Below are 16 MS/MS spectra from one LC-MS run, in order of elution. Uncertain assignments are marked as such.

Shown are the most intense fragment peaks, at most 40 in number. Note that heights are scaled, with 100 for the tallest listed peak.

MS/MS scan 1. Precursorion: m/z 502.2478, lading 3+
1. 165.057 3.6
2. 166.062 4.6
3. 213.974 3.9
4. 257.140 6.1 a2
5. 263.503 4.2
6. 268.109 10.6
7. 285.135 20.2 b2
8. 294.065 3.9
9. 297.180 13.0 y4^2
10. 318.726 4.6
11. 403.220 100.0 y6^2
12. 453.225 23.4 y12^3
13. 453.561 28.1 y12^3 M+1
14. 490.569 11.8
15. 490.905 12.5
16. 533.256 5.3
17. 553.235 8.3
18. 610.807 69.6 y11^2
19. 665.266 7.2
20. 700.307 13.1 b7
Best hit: FHGVSGDPDYVRR
Estimated confidence: 0.85
Next best: none found
Protein: General stress protein 69 (yhdN3, A0A0D8FR33); Residues: 92-104

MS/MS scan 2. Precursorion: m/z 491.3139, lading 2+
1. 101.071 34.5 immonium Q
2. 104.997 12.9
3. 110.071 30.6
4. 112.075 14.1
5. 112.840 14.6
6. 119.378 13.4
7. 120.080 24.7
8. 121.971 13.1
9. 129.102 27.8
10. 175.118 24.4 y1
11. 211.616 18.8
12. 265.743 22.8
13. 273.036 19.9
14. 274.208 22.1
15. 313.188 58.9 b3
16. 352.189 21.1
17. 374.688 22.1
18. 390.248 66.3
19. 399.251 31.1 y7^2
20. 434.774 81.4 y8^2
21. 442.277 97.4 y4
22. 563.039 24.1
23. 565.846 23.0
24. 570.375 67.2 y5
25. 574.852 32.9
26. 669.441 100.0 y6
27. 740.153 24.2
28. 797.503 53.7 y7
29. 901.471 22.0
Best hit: LAQVKPGIR
Estimated confidence: 0.99
Next best: none found
Protein: D-3-phosphoglycerate dehydrogenase (serA, A0A0D8FW32); Residues: 217-225

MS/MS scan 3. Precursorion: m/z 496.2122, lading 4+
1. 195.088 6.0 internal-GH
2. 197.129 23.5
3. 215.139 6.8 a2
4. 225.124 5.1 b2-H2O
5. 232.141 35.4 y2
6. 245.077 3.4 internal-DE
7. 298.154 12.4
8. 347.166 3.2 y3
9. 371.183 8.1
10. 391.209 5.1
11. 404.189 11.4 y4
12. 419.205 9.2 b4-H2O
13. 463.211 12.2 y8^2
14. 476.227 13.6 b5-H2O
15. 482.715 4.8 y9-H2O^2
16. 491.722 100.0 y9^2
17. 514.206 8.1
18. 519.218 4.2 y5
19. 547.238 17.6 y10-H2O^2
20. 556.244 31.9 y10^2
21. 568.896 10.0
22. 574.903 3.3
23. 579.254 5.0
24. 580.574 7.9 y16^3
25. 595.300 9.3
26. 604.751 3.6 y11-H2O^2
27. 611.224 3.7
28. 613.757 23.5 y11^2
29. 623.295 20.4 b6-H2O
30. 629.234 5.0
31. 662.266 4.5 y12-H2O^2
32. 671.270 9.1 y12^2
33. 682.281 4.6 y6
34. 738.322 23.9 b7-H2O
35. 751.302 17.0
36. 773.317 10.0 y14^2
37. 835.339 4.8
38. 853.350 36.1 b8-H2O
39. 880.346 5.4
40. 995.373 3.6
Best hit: EIGHGFDDEGSRYDGDGR
Estimated confidence: 0.99
Next best: none found
Protein: Neutral endopeptidase (pepO, A0A0D8FS07); Residues: 491-508

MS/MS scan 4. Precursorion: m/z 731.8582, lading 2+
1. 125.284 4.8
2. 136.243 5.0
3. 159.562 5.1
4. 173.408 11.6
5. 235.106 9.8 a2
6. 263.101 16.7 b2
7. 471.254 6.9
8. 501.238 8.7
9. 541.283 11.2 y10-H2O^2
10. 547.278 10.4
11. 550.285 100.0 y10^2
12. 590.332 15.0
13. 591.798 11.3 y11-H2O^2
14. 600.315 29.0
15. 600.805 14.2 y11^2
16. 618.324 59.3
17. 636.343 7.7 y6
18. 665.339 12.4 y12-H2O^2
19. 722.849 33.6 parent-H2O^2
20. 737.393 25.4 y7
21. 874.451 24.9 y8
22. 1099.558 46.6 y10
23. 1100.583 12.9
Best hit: DFTPQHTASFVGR
Estimated confidence: 0.90
Next best: none found
Protein: Cytochrome c oxidase subunit 2 (ctaC1, A0A0D8FYN9); Residues: 212-224

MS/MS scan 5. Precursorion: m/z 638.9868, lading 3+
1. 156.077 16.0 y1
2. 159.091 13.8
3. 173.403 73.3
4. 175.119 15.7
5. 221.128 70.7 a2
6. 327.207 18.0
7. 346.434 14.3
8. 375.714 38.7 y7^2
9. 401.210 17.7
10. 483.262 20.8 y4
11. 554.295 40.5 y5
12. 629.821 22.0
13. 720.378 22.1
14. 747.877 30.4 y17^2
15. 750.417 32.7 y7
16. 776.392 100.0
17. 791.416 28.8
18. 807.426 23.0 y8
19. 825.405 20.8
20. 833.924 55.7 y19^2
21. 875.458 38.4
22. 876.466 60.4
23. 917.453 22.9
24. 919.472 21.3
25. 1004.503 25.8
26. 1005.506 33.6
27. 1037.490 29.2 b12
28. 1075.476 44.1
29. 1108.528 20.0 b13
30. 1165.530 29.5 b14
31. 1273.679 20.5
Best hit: TFATPHGGGGPGAGPVAVVEH
Estimated confidence: 0.90
Next best: none found
Protein: glycine dehydrogenase (aminomethyl-transferring) (gcvPB, A0A0D8FXH1); Residues: 289-309

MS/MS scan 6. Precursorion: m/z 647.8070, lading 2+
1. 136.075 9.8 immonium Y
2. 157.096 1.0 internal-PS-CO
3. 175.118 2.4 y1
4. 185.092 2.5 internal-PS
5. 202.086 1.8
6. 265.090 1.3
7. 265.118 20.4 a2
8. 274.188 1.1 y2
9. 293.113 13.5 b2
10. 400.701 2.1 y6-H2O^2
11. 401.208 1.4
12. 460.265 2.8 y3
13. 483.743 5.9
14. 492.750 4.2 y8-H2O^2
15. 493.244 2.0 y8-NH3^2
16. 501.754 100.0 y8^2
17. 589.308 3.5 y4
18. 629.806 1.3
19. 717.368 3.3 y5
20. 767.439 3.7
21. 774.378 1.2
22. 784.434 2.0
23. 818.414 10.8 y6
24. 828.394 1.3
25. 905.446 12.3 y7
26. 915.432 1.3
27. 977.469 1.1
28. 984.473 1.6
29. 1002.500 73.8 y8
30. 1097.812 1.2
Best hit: YEPSTQEWVR
Estimated confidence: 0.99
Next best: none found
Protein: Putative nitroreductase (FEAC_26080, A0A0D8FQU7); Residues: 7-16

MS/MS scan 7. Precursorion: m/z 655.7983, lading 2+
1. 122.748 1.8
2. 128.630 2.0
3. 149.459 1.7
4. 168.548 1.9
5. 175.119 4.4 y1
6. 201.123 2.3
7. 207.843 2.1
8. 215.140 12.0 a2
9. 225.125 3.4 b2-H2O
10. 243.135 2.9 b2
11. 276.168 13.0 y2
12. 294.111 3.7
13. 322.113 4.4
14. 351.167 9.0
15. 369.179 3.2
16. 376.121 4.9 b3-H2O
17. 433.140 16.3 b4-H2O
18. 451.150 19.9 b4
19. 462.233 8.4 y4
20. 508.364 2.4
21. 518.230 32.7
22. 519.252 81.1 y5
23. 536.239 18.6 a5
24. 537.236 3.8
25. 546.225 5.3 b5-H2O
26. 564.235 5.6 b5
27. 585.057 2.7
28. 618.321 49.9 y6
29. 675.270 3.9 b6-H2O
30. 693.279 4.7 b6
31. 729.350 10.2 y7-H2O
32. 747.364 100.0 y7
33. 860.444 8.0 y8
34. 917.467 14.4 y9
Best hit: ELC[+47.9847]GIEVGGETR
Estimated confidence: 0.90
Next best: none found
Protein: Aspartyl/asparaginyl beta-hydroxylase (FEAC_21390, A0A0D8FS92); Residues: 182-193

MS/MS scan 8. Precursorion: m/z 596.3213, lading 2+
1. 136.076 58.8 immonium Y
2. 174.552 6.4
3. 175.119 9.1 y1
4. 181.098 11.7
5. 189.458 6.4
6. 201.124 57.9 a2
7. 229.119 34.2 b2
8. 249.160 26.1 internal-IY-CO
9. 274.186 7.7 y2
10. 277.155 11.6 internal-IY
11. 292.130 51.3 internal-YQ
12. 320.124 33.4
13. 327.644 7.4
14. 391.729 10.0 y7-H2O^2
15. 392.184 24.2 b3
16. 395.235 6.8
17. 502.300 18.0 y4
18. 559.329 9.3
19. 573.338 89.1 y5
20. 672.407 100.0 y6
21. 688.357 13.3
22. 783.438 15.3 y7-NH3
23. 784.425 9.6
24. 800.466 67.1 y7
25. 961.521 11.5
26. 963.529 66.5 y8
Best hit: DIYQVAEVVR
Estimated confidence: 0.99
Next best: none found
Protein: RNA polymerase-binding transcription factor CarD (carD, A0A0D8FXJ4); Residues: 100-109

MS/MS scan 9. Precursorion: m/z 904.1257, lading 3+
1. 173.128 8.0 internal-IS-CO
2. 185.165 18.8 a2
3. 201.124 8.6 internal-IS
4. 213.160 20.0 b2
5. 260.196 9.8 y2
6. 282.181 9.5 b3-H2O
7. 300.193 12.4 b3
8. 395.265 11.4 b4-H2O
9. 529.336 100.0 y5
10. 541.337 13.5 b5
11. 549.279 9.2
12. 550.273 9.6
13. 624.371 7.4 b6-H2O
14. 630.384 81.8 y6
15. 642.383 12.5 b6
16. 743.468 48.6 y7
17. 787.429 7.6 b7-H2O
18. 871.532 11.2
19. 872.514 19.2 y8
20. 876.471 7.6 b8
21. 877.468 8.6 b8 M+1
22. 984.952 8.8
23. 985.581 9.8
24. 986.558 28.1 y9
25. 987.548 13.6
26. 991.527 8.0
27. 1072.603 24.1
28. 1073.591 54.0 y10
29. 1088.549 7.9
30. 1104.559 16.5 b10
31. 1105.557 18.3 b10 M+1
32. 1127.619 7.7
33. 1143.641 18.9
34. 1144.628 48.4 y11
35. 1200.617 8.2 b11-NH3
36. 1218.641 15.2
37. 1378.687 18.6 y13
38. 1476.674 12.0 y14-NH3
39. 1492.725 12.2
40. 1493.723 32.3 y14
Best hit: VISLQTYANNIDSM[+15.9949]ASNQ[+0.9840]ITPTAIK
Estimated confidence: 0.55
Next best: VISLQTYANNIDSM[+15.9949]ASN[+0.9840]QITPTAIK (prob. 0.25); VISLQTYAN[+0.9840]NIDSM[+15.9949]ASNQITPTAIK (prob. 0.10); VISLQTYANN[+0.9840]IDSM[+15.9949]ASNQITPTAIK (prob. 0.05)
Too few site-determining ions to place the modification firmly.

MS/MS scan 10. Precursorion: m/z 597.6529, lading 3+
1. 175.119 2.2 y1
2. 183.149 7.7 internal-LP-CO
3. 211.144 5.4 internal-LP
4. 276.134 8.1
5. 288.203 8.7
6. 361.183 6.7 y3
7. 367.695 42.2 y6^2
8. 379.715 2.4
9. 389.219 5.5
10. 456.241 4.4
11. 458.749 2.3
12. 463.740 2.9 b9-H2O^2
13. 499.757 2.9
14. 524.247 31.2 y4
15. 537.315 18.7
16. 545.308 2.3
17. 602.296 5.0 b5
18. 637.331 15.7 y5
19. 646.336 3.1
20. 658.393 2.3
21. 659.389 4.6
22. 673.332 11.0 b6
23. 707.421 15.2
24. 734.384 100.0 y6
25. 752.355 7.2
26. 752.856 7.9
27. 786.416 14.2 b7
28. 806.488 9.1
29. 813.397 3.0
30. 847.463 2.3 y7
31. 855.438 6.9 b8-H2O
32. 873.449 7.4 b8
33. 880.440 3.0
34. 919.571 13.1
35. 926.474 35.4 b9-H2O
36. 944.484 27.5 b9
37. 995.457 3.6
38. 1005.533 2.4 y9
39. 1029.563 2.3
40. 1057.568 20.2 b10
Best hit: STYLHAISALPLYGQ[+0.9840]R
Estimated confidence: 0.98
Next best: none found
Protein: Long-chain-fatty-acid--CoA ligase (FEAC_23600, A0A0D8FRX7); Residues: 206-221

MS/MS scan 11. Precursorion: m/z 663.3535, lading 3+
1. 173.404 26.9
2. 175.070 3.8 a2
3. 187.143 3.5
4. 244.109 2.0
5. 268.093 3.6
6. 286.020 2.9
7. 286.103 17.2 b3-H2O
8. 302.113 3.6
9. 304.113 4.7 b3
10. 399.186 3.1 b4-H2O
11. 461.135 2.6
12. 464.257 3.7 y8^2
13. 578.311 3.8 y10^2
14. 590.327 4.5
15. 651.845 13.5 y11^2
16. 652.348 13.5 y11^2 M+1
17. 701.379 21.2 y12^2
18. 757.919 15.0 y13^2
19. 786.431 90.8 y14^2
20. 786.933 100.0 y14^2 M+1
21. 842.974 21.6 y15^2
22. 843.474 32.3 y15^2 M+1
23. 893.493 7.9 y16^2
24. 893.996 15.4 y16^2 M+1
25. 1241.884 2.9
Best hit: DSTIGLVFLDRDQ[+0.9840]APLAR
Estimated confidence: 0.80
Next best: none found

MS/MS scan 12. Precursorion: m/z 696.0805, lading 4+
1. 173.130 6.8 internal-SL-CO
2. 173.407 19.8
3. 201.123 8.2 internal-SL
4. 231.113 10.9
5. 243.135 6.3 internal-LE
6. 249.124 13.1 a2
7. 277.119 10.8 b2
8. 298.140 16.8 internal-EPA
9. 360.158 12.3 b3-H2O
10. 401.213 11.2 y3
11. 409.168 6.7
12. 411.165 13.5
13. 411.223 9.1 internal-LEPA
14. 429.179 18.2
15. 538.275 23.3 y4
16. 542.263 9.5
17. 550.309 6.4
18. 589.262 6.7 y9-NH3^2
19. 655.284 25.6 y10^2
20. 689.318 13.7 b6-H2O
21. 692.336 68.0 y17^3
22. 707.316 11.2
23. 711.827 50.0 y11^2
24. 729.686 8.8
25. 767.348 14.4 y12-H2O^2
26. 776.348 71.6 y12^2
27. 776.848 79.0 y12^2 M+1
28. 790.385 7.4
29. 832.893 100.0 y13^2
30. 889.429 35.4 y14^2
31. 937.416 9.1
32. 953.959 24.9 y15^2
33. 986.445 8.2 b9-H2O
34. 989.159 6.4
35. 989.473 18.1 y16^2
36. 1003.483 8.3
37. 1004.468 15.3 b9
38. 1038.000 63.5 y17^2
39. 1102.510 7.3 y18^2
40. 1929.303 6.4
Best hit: Q[+0.9840]FTSLEPAEIIEIDQEFHDHPER
Estimated confidence: 0.98
Next best: none found
Protein: Tyrosine--tRNA ligase (tyrS1, A0A0D8FRA5); Residues: 267-289

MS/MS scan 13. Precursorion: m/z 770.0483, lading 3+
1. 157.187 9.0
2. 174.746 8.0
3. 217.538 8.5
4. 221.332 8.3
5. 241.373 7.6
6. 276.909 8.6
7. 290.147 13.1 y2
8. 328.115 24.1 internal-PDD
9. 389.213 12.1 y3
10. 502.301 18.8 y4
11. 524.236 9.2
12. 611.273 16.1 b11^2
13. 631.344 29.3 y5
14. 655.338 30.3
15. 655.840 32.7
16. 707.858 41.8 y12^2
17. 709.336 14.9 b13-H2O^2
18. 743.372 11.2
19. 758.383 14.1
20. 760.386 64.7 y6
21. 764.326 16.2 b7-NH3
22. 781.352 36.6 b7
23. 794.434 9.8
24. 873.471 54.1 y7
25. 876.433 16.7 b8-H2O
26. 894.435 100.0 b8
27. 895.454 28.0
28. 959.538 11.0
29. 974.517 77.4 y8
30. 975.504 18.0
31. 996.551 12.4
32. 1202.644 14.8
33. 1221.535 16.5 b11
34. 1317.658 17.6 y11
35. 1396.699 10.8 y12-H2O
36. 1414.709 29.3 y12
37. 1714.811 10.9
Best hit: QHASELN[+0.9840]LPDDLTLEELVDR
Estimated confidence: 0.50
Next best: Q[+0.9840]HASELNLPDDLTLEELVDR (prob. 0.40)
Too few site-determining ions to place the modification firmly.
Protein: Esterase EstB (estB, A0A0D8FW47); Residues: 157-176

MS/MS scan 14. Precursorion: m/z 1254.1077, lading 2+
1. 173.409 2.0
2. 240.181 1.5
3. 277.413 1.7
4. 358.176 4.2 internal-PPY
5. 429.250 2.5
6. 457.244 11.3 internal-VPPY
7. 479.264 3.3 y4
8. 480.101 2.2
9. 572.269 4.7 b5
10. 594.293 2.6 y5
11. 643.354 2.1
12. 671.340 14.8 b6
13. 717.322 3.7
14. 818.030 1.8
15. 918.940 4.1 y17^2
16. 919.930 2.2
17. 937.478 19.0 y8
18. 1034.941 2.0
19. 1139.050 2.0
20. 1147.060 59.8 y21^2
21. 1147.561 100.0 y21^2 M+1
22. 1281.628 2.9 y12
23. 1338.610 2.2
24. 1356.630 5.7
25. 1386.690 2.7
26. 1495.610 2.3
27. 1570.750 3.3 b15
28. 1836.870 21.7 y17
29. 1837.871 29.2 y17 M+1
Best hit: DVPPYVPNTQDSGSIPFVDFANK
Estimated confidence: 0.90
Next best: none found
Protein: DUF929 domain-containing protein (FEAC_12650, A0A0D8FV04); Residues: 187-209

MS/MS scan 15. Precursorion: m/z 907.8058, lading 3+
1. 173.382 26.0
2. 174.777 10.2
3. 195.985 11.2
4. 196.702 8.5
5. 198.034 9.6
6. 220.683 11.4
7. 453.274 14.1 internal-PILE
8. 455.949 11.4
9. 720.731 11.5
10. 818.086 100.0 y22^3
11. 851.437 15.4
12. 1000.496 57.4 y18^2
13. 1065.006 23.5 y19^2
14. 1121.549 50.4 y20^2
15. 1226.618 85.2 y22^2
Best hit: GLVPILEPEIDIASPDKQ[+0.9840]AAEDMLR
Estimated confidence: 0.45
Next best: none found

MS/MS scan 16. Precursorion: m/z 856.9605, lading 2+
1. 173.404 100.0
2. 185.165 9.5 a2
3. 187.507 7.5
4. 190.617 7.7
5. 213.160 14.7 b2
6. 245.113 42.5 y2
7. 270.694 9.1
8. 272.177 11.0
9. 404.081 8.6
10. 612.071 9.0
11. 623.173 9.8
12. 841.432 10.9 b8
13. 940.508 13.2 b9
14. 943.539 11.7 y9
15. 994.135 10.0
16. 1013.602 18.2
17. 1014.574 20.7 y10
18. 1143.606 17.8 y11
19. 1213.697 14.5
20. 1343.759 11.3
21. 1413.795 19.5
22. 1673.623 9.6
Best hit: VIEDIEAAVVGMLKPE
Estimated confidence: 0.90
Next best: none found
Protein: Translation initiation factor IF-2 (infB, A0A0D8FYI4); Residues: 805-820

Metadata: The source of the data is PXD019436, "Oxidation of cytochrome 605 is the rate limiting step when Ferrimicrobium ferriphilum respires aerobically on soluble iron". Sample origin: Ferrimicrobium acidiphilum DSM 19497. The digestion used trypsin. Peptides were fragmented with HCD and the spectra were recorded on Orbitrap Fusion.